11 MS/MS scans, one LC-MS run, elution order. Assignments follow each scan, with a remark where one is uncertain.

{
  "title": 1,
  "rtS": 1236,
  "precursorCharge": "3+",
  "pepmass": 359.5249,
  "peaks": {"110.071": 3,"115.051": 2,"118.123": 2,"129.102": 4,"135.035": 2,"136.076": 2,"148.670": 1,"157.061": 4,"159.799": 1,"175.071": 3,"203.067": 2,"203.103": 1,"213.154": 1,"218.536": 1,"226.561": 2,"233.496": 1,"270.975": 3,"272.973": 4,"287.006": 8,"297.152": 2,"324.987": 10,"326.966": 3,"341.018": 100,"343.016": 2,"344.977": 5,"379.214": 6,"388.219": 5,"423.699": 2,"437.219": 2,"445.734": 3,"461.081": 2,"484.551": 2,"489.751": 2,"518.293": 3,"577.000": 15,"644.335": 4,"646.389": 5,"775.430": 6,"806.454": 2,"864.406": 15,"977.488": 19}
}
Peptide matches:
* VSDEKRTEL	98%
Bonds covered: 5 of 8; Species: Homo sapiens
Peak labels: 379.214 (y(6)-H2O²⁺); 388.219 (y(6)²⁺); 437.219 (y(7)-NH3²⁺); 445.734 (y(7)²⁺); 518.293 (y(4)); 646.389 (y(5)); 775.430 (y(6)); 977.488 (y(8))

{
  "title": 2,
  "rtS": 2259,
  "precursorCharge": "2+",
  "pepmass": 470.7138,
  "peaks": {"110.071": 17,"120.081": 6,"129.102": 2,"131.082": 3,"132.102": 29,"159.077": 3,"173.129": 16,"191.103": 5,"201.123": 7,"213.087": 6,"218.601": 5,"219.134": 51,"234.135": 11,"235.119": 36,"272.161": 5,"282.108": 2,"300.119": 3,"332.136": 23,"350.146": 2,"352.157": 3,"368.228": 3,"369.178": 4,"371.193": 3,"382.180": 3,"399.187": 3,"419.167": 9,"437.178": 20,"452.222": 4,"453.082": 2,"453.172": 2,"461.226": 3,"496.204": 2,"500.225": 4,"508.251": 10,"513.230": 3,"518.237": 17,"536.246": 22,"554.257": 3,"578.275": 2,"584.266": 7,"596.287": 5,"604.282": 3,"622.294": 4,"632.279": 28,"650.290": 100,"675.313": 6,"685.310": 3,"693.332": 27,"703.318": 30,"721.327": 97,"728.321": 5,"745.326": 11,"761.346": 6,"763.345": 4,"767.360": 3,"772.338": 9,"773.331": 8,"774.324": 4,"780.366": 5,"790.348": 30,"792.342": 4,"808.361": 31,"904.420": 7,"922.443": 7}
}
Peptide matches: no confident match
Several fragments fit a peptide of similar m/z: HPDSVNASL/2 at m/z 470.23, with 132.102 (y(1)); 219.134 (y(2)); 235.119 (b(2)); 350.146 (b(3)); 437.178 (b(4)); 536.246 (b(5)); 650.290 (b(6)); 721.327 (b(7)); 808.361 (b(8))

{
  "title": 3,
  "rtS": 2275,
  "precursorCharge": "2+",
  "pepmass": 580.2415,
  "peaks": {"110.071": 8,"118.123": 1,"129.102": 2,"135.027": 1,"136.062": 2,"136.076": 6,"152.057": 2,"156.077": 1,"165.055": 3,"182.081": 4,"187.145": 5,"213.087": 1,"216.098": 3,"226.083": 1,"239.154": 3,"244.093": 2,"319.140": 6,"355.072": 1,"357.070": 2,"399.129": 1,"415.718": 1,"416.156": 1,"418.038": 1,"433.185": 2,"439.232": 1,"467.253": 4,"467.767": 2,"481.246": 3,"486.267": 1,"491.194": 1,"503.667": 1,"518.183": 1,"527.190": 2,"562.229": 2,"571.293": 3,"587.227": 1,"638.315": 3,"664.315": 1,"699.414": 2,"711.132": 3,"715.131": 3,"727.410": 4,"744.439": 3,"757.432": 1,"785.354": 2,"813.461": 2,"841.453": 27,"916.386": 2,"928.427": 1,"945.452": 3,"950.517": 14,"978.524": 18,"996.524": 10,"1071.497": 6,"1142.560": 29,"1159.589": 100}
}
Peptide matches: none found
Several fragments fit a peptide of similar m/z: TLDRQLNHY/2 at m/z 580.30, with 182.081 (y(1)); 319.140 (y(2)); 433.185 (y(3)); 486.267 (b(4)); 727.410 (b(6)); 841.453 (b(7)); 945.452 (y(7))

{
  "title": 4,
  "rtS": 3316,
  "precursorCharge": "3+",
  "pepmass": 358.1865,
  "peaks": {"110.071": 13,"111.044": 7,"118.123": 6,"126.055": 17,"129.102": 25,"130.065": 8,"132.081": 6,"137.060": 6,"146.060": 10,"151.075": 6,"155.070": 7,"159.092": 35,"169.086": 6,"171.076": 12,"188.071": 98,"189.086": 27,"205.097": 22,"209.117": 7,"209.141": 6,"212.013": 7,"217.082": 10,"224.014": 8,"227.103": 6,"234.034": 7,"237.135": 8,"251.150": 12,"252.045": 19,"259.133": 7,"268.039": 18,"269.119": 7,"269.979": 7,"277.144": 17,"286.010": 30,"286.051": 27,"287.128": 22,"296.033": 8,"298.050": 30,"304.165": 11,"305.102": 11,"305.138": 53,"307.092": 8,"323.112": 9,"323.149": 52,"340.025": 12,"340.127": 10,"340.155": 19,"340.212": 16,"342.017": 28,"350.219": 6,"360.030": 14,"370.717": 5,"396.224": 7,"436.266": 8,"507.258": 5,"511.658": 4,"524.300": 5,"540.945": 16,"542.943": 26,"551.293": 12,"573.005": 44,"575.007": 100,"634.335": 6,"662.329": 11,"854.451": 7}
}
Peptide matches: none found

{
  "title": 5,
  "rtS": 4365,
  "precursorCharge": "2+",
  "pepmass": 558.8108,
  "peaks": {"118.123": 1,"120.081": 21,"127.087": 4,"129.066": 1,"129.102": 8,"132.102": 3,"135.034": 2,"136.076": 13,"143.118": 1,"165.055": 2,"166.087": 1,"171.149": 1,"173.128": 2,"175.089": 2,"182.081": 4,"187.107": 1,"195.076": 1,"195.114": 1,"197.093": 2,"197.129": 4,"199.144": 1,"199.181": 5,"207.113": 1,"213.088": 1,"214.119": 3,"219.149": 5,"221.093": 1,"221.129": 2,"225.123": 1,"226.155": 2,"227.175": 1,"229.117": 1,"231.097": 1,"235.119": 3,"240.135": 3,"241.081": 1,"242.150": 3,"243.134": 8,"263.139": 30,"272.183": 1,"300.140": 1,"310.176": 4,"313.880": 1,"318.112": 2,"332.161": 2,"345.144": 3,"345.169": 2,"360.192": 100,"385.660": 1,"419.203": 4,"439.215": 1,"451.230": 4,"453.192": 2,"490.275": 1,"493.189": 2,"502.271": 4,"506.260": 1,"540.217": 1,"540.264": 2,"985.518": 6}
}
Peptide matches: no confident match

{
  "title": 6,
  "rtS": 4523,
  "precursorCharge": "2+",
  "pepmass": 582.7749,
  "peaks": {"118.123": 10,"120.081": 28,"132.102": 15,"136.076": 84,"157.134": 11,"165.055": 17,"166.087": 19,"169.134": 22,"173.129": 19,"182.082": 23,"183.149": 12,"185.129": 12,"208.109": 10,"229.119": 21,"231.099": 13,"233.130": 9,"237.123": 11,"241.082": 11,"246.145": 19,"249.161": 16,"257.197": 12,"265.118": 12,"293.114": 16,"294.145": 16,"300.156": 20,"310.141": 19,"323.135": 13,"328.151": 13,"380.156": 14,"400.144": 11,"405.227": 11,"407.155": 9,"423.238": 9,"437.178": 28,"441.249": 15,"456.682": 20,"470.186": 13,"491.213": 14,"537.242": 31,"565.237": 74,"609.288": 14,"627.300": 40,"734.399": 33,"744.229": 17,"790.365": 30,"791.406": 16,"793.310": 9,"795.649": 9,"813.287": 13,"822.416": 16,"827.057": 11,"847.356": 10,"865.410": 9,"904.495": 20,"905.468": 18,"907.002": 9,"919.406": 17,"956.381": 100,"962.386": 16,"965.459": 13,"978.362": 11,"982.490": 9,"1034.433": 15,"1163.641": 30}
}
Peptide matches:
* LADPTEYENL	95%
Bonds covered: 6 of 9; Species: Homo sapiens
Peak labels: 132.102 (y(1)); 136.076 (immonium Y); 157.134 (a(2)); 185.129 (b(2)); 229.119 (y(2)-NH3); 246.145 (y(2)); 300.156 (b(3)); 310.141 (PTE-H2O internal); 328.151 (PTE internal); 407.155 (YEN internal); 491.213 (PTEY internal); 609.288 (b(6)-H2O); 627.300 (b(6)); 790.365 (b(7)); 919.406 (b(8)); 1034.433 (y(9)-NH3)

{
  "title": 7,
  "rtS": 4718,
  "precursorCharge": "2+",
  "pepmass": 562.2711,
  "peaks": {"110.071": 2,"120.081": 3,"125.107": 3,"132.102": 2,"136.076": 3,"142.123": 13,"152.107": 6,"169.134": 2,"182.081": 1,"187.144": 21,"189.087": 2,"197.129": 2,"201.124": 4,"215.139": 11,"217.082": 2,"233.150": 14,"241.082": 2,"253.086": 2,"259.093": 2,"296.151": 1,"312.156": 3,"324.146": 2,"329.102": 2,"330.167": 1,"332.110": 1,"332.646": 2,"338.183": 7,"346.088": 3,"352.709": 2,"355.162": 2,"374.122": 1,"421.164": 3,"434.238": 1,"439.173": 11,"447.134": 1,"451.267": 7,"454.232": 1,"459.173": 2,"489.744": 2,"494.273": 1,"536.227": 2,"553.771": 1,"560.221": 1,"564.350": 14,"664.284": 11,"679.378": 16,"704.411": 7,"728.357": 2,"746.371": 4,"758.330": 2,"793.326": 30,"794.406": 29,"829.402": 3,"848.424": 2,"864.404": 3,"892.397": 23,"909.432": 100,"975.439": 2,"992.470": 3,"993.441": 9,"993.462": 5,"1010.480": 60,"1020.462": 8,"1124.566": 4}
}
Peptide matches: unknown
Several fragments fit a peptide of similar m/z: LTDDDLLRY/2 at m/z 562.29, with 182.081 (y(1)); 215.139 (b(2)); 330.167 (b(3)); 338.183 (y(2)); 451.267 (y(3)); 560.221 (b(5)); 564.350 (y(4)); 679.378 (y(5)); 794.406 (y(6)); 909.432 (y(7)); 1010.480 (y(8))

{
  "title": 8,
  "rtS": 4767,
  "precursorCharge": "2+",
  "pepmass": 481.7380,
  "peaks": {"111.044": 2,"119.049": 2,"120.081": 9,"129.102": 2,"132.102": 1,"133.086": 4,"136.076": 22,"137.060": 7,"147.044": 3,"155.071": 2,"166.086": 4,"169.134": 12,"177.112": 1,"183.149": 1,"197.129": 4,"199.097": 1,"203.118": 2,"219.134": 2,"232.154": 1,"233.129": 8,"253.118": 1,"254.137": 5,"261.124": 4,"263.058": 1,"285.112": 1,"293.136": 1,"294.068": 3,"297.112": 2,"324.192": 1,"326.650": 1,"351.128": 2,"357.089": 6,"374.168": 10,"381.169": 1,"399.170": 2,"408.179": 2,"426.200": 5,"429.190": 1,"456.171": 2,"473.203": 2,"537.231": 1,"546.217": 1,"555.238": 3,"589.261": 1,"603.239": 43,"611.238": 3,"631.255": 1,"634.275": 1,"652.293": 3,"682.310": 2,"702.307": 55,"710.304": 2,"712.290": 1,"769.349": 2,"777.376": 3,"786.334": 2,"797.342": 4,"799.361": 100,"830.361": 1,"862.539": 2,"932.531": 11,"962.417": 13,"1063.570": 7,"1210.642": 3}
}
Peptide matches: none found

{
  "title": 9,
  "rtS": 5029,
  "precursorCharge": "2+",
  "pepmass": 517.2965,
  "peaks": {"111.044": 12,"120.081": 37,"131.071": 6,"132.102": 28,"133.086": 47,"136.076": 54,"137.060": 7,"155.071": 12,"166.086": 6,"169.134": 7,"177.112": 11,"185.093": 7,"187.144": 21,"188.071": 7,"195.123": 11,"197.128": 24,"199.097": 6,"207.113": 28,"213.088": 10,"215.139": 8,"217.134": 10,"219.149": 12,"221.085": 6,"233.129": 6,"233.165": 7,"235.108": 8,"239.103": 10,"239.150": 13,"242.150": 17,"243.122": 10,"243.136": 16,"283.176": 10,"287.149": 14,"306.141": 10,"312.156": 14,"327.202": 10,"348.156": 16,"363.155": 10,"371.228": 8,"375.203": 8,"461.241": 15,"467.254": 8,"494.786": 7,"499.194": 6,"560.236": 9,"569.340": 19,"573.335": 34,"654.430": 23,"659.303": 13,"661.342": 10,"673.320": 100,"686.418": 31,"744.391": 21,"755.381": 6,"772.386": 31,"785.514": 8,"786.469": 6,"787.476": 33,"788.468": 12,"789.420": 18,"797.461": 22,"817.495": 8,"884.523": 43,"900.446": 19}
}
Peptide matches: unidentified

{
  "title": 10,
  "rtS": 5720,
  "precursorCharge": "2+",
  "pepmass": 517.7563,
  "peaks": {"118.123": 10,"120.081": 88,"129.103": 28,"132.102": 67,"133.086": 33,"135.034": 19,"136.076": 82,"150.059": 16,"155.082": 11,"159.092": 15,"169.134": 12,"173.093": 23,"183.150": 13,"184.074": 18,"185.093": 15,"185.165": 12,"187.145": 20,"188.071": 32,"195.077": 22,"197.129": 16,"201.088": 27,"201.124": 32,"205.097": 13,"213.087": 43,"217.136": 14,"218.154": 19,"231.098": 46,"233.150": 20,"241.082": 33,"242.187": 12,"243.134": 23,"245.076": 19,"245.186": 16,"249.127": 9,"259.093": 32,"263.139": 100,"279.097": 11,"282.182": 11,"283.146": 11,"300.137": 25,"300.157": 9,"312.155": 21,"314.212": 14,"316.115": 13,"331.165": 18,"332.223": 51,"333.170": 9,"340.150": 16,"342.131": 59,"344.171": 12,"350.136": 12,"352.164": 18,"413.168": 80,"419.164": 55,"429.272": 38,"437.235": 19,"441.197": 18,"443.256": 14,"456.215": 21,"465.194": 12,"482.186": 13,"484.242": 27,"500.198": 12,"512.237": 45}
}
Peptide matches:
* VPDEAYDLL	85%
* another sequence or form	15%
Bonds covered: 6 of 8; Species: Homo sapiens
Peak labels: 132.102 (y(1)); 136.076 (immonium Y); 169.134 (a(2)); 197.129 (b(2)); 245.186 (y(2)); 312.155 (b(3)); 441.197 (b(4)); 484.242 (a(5)); 512.237 (b(5))

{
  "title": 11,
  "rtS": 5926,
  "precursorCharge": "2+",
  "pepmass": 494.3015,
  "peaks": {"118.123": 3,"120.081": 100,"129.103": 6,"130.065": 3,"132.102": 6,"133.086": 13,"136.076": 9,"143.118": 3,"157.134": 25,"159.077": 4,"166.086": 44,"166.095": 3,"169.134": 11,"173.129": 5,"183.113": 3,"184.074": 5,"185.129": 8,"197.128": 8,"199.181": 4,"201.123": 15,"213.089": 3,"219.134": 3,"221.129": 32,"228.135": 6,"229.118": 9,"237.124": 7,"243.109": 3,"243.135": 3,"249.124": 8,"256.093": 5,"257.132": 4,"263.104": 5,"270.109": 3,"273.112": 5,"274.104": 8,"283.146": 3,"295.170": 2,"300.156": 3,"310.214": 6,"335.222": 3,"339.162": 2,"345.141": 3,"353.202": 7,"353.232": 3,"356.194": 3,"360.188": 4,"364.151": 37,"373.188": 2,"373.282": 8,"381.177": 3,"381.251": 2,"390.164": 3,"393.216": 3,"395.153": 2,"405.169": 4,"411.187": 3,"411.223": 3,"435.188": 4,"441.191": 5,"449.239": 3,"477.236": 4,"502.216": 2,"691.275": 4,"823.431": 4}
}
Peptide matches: unknown

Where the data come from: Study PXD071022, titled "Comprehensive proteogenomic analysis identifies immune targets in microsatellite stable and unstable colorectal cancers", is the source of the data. Material from Homo sapiens was analysed. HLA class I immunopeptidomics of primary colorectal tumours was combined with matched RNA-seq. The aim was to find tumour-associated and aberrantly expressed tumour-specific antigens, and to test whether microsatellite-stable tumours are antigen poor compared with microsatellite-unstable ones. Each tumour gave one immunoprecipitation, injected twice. Sample conditions: material: primary tumor tissue (rectum); clinical group: rectum adenocarcinoma; extract: HLA class I peptides (W6/32 immunoprecipitation). Peptides analyzed as is, no protease digest. Mass spectrometer used: Orbitrap Ascend.